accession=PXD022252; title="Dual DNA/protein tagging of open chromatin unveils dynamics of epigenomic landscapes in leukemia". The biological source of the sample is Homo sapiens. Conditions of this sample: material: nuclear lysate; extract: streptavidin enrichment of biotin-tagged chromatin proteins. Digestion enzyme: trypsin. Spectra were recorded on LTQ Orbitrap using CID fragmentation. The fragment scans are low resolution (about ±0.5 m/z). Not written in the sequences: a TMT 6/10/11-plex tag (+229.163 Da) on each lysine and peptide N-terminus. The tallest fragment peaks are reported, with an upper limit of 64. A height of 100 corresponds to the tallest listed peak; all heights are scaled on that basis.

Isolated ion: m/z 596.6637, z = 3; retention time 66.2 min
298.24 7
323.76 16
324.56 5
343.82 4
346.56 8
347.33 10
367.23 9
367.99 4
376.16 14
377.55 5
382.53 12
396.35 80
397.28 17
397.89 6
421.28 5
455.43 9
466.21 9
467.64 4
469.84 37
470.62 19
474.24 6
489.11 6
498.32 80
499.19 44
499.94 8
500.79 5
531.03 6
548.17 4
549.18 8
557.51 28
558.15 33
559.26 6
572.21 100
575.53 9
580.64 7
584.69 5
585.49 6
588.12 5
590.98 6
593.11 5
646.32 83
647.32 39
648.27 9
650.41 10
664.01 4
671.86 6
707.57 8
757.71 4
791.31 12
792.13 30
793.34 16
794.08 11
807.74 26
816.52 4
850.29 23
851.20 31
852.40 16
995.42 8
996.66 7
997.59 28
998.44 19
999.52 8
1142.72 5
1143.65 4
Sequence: HVEPVFGFPQFVR - 0.99
Modifications: only the fixed ones; Monoisotopic mass: 1786.9722 Da; Bonds covered: 10 of 12; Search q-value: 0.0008; Termini: one end was not made by the enzyme; Order not fixed by the main ion series: P4-V5, F11-V12
Assigned peaks:
298.24  b3++
323.76  y5++
367.23  b1
396.35  b5++
421.28  y3
466.21  b2
469.84  b6++
498.32  b7++
549.18  y4
572.21  b8++
646.32  y5
647.32  y5 iso1
791.31  b5
807.74  b12++
850.29  y7
995.42  b7
997.59  y8
998.44  y8 iso1
1142.72  b8
1143.65  b8 iso1